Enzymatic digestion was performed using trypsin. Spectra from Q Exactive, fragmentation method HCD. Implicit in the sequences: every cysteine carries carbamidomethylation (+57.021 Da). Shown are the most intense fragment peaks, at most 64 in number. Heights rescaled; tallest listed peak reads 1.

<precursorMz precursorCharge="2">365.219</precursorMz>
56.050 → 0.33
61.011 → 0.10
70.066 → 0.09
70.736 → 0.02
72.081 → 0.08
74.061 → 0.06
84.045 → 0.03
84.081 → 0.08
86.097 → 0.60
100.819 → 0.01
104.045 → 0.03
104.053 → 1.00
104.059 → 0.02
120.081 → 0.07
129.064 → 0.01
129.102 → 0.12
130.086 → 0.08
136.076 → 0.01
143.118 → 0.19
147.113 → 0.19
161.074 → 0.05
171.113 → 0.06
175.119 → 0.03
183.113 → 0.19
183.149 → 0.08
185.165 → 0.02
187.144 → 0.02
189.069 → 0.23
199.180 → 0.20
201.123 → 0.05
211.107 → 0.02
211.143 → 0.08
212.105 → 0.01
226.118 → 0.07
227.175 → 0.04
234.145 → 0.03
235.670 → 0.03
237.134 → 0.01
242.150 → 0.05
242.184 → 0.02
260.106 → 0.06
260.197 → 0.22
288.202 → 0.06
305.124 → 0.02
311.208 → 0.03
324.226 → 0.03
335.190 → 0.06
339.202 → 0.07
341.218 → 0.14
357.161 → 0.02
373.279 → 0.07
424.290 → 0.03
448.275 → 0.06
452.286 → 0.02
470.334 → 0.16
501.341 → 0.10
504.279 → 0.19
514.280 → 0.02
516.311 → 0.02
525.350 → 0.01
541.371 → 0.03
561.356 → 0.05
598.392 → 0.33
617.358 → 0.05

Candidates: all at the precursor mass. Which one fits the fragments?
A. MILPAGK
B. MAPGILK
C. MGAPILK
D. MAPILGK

C
b and y ions matched: 2 for A, 5 for B, 10 for C and 2 for D.

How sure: 99%
Assignments: 147.113 y1+; 260.197 y2+; 373.279 y3+; 470.334 y4+; 235.670 y4++; 541.371 y5+; 598.392 y6+; 189.069 b2+; 260.106 b3+; 357.161 b4+; 129.102 y1-H2O+; 130.086 y1-NH3+; 242.184 y2-H2O+; 161.074 a2+; 183.149 internal-PI-CO; 199.180 internal-IL-CO; 211.143 internal-PI; 226.118 internal-GAP; 227.175 internal-IL; 324.226 internal-PIL; 339.202 internal-GAPI; 70.066 P immonium; 84.081 K-NH3 immonium; 86.097 L/I immonium; 104.053 M immonium